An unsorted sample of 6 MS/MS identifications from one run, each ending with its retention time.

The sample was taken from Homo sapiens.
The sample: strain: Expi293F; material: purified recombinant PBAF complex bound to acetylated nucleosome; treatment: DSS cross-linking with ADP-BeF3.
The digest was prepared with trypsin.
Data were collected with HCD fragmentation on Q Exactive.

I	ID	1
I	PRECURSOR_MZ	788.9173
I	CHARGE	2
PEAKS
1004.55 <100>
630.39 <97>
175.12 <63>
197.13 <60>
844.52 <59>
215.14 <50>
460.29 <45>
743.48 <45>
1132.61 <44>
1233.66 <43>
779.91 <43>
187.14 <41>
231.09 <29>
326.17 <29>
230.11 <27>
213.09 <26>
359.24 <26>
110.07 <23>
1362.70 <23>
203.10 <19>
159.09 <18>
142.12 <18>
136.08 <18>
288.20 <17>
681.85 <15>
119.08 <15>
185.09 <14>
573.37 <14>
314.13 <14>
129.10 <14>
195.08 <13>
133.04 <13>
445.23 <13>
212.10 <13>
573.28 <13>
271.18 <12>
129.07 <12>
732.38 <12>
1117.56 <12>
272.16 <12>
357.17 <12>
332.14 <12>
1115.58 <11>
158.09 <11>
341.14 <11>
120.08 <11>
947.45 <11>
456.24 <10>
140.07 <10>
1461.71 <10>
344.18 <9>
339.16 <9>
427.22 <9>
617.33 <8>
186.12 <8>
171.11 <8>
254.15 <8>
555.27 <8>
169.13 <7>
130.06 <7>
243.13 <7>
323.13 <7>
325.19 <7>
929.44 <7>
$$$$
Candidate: ITETQC[Carbamidomethyl]TLGLTALR
Reliability: 99%
Could also be: none
Annotated peaks:
- y1 +R, 175.12
- y2 +L, 288.20
- y3 +A, 359.24
- y4 +T, 460.29
- y5 +L, 573.37
- y6 +G, 630.39
- y7 +L, 743.48
- y8 +T, 844.52
- y9 +C[Carbamidomethyl], 1004.55
- y10 +Q, 1132.61
- y11 +T, 1233.66
- y11++, 617.33
- y12 +E, 1362.70
- y12++, 681.85
- y13++ +T, 732.38
- b2 +IT, 215.14
- b3 +E, 344.18
- b4 +T, 445.23
- b5 +Q, 573.28
- b8 +C[Carbamidomethyl]TL, 947.45
- b10 +GL, 1117.56
- y1-NH3, 158.09
- y2-NH3, 271.18
- y10-NH3, 1115.58
- b2-H2O, 197.13
- b3-H2O, 326.17
- b4-H2O, 427.22
- b5-H2O, 555.27
- b8-H2O, 929.44
- a2, 187.14
- precursor-H2O++, 779.91
- internal-LG, 171.11
- internal-TE-CO, 203.10
- internal-TQ-H2O, 212.10
- internal-TE-H2O, 213.09
- internal-TQ, 230.11
- internal-TE, 231.09
- internal-TLG-H2O, 254.15
- internal-TLG, 272.16
- internal-TET-H2O, 314.13
- internal-TET, 332.14
- Imm-C(cam), 133.04
RT (min): 97.3

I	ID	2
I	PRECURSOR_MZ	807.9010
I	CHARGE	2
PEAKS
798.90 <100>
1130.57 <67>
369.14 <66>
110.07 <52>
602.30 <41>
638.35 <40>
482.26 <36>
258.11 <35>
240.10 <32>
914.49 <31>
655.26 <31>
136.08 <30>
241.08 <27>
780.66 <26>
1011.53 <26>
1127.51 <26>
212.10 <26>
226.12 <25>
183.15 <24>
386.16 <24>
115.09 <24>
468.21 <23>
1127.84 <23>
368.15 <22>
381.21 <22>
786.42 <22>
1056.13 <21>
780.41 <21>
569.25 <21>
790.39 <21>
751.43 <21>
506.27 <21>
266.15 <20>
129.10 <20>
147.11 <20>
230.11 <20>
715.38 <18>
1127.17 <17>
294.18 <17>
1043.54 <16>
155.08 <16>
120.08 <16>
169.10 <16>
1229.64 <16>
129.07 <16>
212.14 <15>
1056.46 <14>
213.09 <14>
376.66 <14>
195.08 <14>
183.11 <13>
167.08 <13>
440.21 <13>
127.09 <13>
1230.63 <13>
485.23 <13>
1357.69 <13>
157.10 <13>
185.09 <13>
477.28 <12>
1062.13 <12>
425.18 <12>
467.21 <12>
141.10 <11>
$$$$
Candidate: QEQVSEYLGVTSFK
Reliability: 99%
Could also be: none
Annotated peaks:
- y1 +K, 147.11
- y2 +F, 294.18
- y3 +S, 381.21
- y4 +T, 482.26
- y6 +GV, 638.35
- y7 +L, 751.43
- y8 +Y, 914.49
- y9 +E, 1043.54
- y10 +S, 1130.57
- y11 +V, 1229.64
- y12 +Q, 1357.69
- b2 +QE, 258.11
- b3 +Q, 386.16
- b4 +V, 485.23
- y1-H2O, 129.10
- b2-H2O, 240.10
- b2-NH3, 241.08
- b3-H2O, 368.15
- b3-NH3, 369.14
- b4-NH3, 468.21
- a2, 230.11
- precursor-H2O++, 798.90
- internal-GV, 157.10
- Imm-F, 120.08
- Imm-Y, 136.08
RT (min): 66.4

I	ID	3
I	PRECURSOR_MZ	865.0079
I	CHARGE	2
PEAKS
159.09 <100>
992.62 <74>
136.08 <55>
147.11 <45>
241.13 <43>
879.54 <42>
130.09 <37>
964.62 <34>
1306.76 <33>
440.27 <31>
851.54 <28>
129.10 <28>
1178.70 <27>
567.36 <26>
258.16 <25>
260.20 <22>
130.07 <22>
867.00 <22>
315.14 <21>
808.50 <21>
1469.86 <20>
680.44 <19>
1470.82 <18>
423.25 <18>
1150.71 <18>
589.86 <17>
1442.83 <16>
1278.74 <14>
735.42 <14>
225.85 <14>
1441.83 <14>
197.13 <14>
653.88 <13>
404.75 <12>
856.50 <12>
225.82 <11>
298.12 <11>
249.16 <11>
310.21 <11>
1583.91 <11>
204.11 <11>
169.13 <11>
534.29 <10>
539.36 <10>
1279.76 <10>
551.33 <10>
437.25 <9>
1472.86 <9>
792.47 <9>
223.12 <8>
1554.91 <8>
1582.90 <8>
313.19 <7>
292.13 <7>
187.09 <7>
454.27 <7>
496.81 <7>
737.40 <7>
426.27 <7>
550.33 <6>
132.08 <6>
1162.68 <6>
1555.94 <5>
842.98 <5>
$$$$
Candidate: TRPVIIQALWQYIK
Reliability: 99%
Could also be: none
Annotated peaks:
- y1 +K, 147.11
- y2 +I, 260.20
- y3 +Y, 423.25
- y5 +WQ, 737.40
- b2 +TR, 258.16
- b5 +PVI, 567.36
- b6 +I, 680.44
- b7 +Q, 808.50
- b7++, 404.75
- b8 +A, 879.54
- b8++, 440.27
- b9 +L, 992.62
- b9++, 496.81
- b10 +W, 1178.70
- b10++, 589.86
- b11 +Q, 1306.76
- b11++, 653.88
- b12++ +Y, 735.42
- b13 +I, 1582.90
- y1-H2O, 129.10
- y1-NH3, 130.09
- y4-NH3, 534.29
- b2-NH3, 241.13
- b4-NH3, 437.25
- b5-NH3, 550.33
- a5, 539.36
- a8, 851.54
- a9, 964.62
- a10, 1150.71
- a13, 1554.91
- precursor-NH3++, 856.50
- internal-PV-CO, 169.13
- internal-PV, 197.13
- internal-QY, 292.13
- internal-PVI, 310.21
- internal-IQA, 313.19
- internal-WQ, 315.14
- internal-IIQA, 426.27
- Imm-Y, 136.08
- Imm-W, 159.09
- b13 isotope, 1583.91
RT (min): 90.1

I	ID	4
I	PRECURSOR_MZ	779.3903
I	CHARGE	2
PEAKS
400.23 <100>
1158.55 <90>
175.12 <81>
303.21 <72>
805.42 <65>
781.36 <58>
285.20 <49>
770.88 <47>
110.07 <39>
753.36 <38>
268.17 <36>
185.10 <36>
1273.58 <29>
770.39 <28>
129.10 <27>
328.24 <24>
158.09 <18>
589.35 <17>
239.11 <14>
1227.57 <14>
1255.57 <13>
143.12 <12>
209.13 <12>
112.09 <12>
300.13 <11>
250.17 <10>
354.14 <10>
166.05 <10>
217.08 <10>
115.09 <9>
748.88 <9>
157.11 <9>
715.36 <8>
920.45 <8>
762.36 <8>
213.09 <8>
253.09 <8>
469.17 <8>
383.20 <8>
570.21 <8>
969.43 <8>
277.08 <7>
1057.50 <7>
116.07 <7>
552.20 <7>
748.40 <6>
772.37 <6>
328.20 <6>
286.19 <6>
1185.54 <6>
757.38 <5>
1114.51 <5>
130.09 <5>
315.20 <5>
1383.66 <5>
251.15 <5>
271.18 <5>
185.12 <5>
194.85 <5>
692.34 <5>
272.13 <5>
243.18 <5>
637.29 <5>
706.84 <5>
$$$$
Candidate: KRN[Deamidated]THDSEMLGLR
Reliability: 99%
Could also be: none
Annotated peaks:
- y1 +R, 175.12
- y7, 805.42
- y8 +D, 920.45
- y9 +H, 1057.50
- y10 +T, 1158.55
- y11 +N[Deamidated], 1273.58
- y11++, 637.29
- b2 +KR, 285.20
- b3 +N[Deamidated], 400.23
- b6 +THD, 753.36
- b8 +SE, 969.43
- b12, 1383.66
- b12++, 692.34
- y1-H2O, 157.11
- y1-NH3, 158.09
- y2-NH3, 271.18
- y3-NH3, 328.20
- y11-H2O, 1255.57
- y12-NH3++, 706.84
- b2-NH3, 268.17
- b3-NH3, 383.20
- precursor-H2O++, 770.39
- precursor-NH3++, 770.88
- internal-N[Deamidated]T, 217.08
- internal-TH, 239.11
- internal-HD, 253.09
- internal-RN[Deamidated], 272.13
- internal-N[Deamidated]TH, 354.14
- internal-N[Deamidated]THD, 469.17
- Imm-H, 110.07
- Imm-R-NH3, 112.09
RT (min): 16.7

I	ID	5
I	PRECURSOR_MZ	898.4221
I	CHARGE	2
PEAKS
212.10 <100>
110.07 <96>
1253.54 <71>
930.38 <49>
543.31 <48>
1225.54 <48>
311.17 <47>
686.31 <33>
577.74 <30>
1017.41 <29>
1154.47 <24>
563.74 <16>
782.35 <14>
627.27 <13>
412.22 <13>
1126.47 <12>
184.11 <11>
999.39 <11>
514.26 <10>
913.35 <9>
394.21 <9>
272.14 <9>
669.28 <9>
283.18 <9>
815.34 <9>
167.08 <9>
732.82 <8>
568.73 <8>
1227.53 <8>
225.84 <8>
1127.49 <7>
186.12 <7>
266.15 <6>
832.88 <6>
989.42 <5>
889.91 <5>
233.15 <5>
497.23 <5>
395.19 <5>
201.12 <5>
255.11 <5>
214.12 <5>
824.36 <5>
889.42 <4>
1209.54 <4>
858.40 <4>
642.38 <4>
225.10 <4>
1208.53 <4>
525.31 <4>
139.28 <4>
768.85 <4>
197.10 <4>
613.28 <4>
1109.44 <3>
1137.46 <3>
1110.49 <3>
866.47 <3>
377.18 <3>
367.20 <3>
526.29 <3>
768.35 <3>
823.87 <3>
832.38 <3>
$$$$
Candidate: RDLEGDEDSHVPNVTL
Reliability: 99%
Could also be: none
Annotated peaks:
- y2 +TL, 233.15
- y5 +PNV, 543.31
- y6 +V, 642.38
- y8 +SH, 866.47
- b2 +RD, 272.14
- b4 +LE, 514.26
- b6 +GD, 686.31
- b7 +E, 815.34
- b8 +D, 930.38
- b9 +S, 1017.41
- b10 +H, 1154.47
- b10++, 577.74
- b11 +V, 1253.54
- b11++, 627.27
- b13++ +PN, 732.82
- b14++ +V, 782.35
- b15++ +T, 832.88
- y5-H2O, 525.31
- y5-NH3, 526.29
- y11-NH3, 1208.53
- b2-NH3, 255.11
- b4-NH3, 497.23
- b6-NH3, 669.28
- b8-NH3, 913.35
- b9-H2O, 999.39
- b10-H2O++, 568.73
- b15-H2O++, 823.87
- b15-NH3++, 824.36
- a9, 989.42
- a10, 1126.47
- a11, 1225.54
- precursor-H2O++, 889.42
- precursor-NH3++, 889.91
- internal-PN-CO, 184.11
- internal-NV-CO, 186.12
- internal-SH-CO, 197.10
- internal-VT, 201.12
- internal-PN, 212.10
- internal-NV, 214.12
- internal-SH, 225.10
- internal-VPN, 311.17
- internal-PNVT, 412.22
- Imm-H, 110.07
- y11-NH3 isotope, 1209.54
RT (min): 51.9

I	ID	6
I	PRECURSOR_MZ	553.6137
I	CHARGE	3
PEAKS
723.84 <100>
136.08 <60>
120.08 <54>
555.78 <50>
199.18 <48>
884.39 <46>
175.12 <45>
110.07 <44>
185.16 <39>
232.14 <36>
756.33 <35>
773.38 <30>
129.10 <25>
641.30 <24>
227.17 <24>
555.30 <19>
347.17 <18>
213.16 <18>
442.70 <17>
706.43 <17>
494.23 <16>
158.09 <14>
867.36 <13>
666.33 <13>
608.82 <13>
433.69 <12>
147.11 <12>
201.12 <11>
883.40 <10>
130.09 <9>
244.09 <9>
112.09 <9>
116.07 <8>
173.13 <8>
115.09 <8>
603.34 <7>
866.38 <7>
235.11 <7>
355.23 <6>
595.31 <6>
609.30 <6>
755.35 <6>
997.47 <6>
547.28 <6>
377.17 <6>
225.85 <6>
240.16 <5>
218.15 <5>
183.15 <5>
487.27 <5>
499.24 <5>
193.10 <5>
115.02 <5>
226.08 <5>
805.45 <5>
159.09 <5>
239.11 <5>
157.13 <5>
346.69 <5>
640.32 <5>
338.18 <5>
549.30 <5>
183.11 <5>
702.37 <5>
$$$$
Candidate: IVDDNEVRDLISDR
Reliability: 99%
Could also be: none
Annotated peaks:
- y1 +R, 175.12
- y3 +SD, 377.17
- y5 +LI, 603.34
- y8++ +VRD, 487.27
- y10++ +NE, 608.82
- y11++ +D, 666.33
- y12++ +D, 723.84
- y13++ +V, 773.38
- b2 +IV, 213.16
- y1-NH3, 158.09
- a2, 185.16
- Imm-R-NH3, 112.09
RT (min): 75.4